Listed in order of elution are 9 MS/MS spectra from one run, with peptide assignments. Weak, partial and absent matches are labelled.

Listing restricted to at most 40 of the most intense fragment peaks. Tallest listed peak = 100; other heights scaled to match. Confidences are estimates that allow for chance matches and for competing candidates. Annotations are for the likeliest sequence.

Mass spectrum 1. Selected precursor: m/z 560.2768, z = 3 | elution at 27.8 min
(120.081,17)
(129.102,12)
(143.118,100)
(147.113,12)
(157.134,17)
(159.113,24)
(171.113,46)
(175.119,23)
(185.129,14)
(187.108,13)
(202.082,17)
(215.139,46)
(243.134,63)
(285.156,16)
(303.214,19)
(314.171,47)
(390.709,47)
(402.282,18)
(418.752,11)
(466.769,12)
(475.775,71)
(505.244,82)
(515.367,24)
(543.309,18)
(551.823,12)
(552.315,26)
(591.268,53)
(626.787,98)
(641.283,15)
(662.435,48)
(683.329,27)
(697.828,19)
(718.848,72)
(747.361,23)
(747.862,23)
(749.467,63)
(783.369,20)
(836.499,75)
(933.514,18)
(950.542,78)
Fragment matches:
mz,ion
626.787,y13++
505.244,y10++
718.848,y15++
243.134,b2
591.268,y12++
390.709,y7++
314.171,b3
215.139,a2
683.329,y14++
175.119,y1
783.369,y16++
120.081,F immonium
157.134,int AI-CO
185.129,int AI
Putative peptide: IEAIAGN[Deamidated]GGN[Deamidated]GSASFRR
P(correct): 0.98

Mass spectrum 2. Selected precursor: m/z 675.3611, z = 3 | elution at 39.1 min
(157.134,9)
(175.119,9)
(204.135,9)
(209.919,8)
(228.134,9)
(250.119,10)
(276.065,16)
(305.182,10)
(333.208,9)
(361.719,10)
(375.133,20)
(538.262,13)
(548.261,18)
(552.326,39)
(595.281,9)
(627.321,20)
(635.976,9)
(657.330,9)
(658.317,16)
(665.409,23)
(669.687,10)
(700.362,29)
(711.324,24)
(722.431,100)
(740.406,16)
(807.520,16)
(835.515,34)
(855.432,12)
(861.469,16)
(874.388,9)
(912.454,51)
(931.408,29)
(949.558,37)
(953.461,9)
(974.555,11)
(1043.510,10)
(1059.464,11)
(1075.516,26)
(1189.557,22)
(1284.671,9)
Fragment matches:
mz,ion
722.431,b8
912.454,y9
552.326,b6
949.558,b10
835.515,b9
1075.516,y10
665.409,b7
1189.557,y11
627.321,y6
740.406,y7
807.520,a9
538.262,y10++
855.432,y8
669.687,prec-NH3+++
305.182,y3
361.719,b8++
595.281,y11++
333.208,b7++
1284.671,b13
204.135,y2
228.134,int IN
Putative peptide: [Delta:H(2)C(2)]-RGAVAALGINYGDLGHQTGK
P(correct): 0.60

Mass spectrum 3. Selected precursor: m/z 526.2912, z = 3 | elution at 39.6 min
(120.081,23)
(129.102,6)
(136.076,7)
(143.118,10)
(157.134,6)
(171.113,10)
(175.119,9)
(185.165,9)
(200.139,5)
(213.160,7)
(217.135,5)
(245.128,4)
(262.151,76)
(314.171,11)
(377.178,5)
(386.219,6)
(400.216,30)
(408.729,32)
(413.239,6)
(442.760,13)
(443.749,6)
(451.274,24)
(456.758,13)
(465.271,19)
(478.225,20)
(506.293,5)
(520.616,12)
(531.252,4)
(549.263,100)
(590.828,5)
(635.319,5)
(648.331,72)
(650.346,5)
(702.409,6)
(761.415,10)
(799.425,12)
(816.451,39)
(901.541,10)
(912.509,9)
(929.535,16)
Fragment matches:
mz,ion
549.263,y5
262.151,y2
648.331,y6
816.451,b6
408.729,b6++
400.216,b6-NH3++
120.081,F immonium
478.225,y4
465.271,b7++
929.535,b7
456.758,b7-NH3++
799.425,b6-NH3
520.616,prec-NH3+++
143.118,int VA-CO
171.113,int VA
901.541,a7
761.415,y7
175.119,y1
185.165,int IV-CO
912.509,b7-NH3
213.160,int IV
702.409,b5
506.293,b8-NH3++
377.178,y3
245.128,y2-NH3
531.252,y5-H2O
Putative peptide: [Delta:H(2)C(2)]-KRPFFNIVATDSR
P(correct): 0.45

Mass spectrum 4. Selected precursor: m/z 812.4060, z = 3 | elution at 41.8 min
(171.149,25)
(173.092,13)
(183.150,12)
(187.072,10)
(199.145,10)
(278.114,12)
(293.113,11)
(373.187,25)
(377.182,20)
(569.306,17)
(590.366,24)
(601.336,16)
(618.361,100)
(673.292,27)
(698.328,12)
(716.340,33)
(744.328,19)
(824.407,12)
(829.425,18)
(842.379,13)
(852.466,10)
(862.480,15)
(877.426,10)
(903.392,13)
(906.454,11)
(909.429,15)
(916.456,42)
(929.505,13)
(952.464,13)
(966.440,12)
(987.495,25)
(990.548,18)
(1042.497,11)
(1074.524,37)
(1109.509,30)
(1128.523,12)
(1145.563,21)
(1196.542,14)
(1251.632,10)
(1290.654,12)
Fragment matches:
mz,ion
618.361,b5
916.456,y9
1074.524,y11
716.340,y7
987.495,y10
373.187,int PFQ
590.366,a5
1145.563,y12
377.182,int NYV
829.425,y8
990.548,b8
569.306,y6
601.336,b5-NH3
909.429,y19++
862.480,b7
1290.654,b12
698.328,y7-H2O
278.114,int NY
877.426,y19-CH4SO++
187.072,int GE
Putative peptide: KINYVPFQGGGEASASIM[Oxidation]GGHVTV
P(correct): 0.90

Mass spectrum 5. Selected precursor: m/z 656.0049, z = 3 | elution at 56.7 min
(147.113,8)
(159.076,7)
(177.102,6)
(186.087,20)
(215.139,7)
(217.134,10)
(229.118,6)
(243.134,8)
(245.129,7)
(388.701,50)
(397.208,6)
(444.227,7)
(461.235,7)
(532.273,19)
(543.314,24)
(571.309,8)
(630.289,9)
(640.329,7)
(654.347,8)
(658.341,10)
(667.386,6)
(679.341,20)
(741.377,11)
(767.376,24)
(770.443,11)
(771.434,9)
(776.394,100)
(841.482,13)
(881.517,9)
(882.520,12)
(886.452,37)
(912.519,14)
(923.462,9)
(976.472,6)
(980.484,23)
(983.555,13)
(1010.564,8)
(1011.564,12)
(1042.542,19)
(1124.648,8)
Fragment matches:
mz,ion
776.394,y7
388.701,y7++
886.452,b8
543.314,a5
980.484,y9
679.341,y6
532.273,y5
1042.542,b10
658.341,b6
217.134,int FP-CO
923.462,y8
630.289,int PFAQAD
571.309,b5
147.113,y1
461.235,y4
444.227,int PFAQ
640.329,b6-H2O
245.129,int FP
229.118,int DL
Putative peptide: DKVDLSIDVGFPFAQADK picked at isotope +1
P(correct): 0.99

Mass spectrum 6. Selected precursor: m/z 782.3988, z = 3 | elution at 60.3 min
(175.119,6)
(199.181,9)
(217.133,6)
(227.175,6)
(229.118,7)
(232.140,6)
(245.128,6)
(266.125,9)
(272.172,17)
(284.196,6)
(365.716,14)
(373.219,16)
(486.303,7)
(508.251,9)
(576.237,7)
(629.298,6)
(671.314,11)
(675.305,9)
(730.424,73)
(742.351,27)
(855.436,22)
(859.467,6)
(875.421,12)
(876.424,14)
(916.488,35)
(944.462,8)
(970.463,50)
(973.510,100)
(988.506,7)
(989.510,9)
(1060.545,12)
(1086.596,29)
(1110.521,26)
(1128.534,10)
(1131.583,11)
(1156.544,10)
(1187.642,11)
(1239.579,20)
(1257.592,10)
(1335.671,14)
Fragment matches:
mz,ion
973.510,y9
730.424,y6
970.463,b8
916.488,y8
1086.596,y10
742.351,b6
855.436,b7
1239.579,b10-H2O
272.172,y2
373.219,y3
365.716,y6++
1187.642,y11
671.314,b5
1156.544,b9
1257.592,b10
266.125,b2
508.251,b4
486.303,y4
229.118,int LD
859.467,y7
175.119,y1
217.133,int PF-CO
629.298,b10++
245.128,int PF
Putative peptide: HQLEYALDWTLGGEPFLTPR picked at isotope +2
P(correct): 0.99

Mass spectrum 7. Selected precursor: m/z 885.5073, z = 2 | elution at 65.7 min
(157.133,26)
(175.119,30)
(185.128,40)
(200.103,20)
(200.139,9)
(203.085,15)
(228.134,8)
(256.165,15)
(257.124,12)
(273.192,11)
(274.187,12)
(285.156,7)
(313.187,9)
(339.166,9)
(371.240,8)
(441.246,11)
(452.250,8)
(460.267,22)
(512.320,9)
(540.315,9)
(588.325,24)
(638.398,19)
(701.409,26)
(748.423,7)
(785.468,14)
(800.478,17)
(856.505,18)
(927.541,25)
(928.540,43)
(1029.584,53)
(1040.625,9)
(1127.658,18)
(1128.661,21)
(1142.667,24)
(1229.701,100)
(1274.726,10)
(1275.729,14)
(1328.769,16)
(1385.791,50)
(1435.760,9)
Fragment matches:
mz,ion
1229.701,y10
1029.584,y8
1385.791,y12
928.540,y7
185.128,b2
175.119,y1
701.409,y5
157.133,a2
588.325,y4
1142.667,y9
460.267,y3
200.103,int AQ
800.478,y6
1328.769,y11
256.165,b3
274.187,y2
257.124,int AQG
441.246,b5
313.187,int LAQ
200.139,int QV-CO
540.315,b6
512.320,a6
228.134,int QV
748.423,y13-H2O++
285.156,int QGV
Putative peptide: ALAQGVSLTQVLQWVR picked at isotope +1
P(correct): 0.99

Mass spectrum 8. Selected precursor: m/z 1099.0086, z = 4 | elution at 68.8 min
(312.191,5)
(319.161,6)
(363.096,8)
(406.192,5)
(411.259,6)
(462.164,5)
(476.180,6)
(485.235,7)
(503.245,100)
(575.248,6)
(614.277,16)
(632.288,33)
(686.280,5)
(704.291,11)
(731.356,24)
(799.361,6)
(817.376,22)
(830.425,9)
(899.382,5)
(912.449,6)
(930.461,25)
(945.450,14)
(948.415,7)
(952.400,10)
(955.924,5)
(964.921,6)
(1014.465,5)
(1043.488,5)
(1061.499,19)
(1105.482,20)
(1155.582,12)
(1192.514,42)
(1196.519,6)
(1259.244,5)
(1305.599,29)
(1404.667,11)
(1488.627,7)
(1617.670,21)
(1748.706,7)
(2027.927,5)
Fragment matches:
mz,ion
503.245,y5
1192.514,y11
632.288,y6
1305.599,y12
930.461,b9
731.356,y7
817.376,b8
1105.482,y10
1061.499,b10
614.277,y6-H2O
945.450,y9
704.291,b7
1404.667,y13
830.425,y8
363.096,int SC[Carbamidomethyl]D
485.235,y5-H2O
799.361,b8-H2O
411.259,int PTLV
319.161,y3
912.449,b9-H2O
476.180,int LSC[Carbamidomethyl]D
312.191,int PTL
1043.488,b10-H2O
686.280,b7-H2O
462.164,int SC[Carbamidomethyl]DV
406.192,y4
Putative peptide: GIEASDMLLMPDSN[Deamidated]TAHIDPFYEEPTLVLSC[Carbamidomethyl]DVVEPSDGK
P(correct): 0.55
Other possibilities: GIEASDMLLMPDSNTAHIDPFYEEPTLVLSC[Carbamidomethyl]DVVEPSDGK picked at isotope +1 - 0.15
The 1 Da shift has two readings: isotope or deamidation.

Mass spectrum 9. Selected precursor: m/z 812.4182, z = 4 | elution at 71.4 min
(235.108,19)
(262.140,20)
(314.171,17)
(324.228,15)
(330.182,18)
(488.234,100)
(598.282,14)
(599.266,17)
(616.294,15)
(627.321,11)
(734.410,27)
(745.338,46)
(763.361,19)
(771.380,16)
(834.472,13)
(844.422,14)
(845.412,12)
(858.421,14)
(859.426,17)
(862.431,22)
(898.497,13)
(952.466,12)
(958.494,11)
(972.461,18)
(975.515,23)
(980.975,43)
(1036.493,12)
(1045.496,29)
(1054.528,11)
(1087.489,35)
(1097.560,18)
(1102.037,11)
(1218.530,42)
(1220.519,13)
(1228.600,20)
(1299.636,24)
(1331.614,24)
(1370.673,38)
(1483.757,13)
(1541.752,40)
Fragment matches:
mz,ion
488.234,y4
745.338,y6
1218.530,y10
1541.752,y13
1087.489,y9
1331.614,y11
975.515,b9
862.431,b8
262.140,y2
235.108,int FS
763.361,b7
972.461,y8
859.426,y7 isotope
314.171,b3
599.266,y5-NH3
771.380,y13++
616.294,y5
324.228,int PII
858.421,y7
598.282,y5-H2O
844.422,b8-H2O
845.412,b8-NH3
958.494,b9-NH3
Putative peptide: VVDFSNTVIIATSNLGAPIIMDNLEQPEDK picked at isotope +3
P(correct): 0.90

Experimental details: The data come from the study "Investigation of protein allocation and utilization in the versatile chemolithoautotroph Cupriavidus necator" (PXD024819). Biological source: Cupriavidus necator H16. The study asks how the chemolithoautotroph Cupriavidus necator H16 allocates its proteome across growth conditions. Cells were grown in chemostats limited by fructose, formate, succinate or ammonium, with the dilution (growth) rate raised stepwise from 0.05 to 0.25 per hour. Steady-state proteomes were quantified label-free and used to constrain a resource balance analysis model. Conditions of this sample: strain: H16 (DSM 428); genome: GCA_000009285.2; material: whole cells; setting: chemostat steady state; medium: minimal medium, ammonium limitation (fructose carbon source); dilution rate: 0.20 per hour. Digestion of the proteins employed trypsin. Spectra were acquired by HCD fragmentation; the instrument was Q Exactive HF.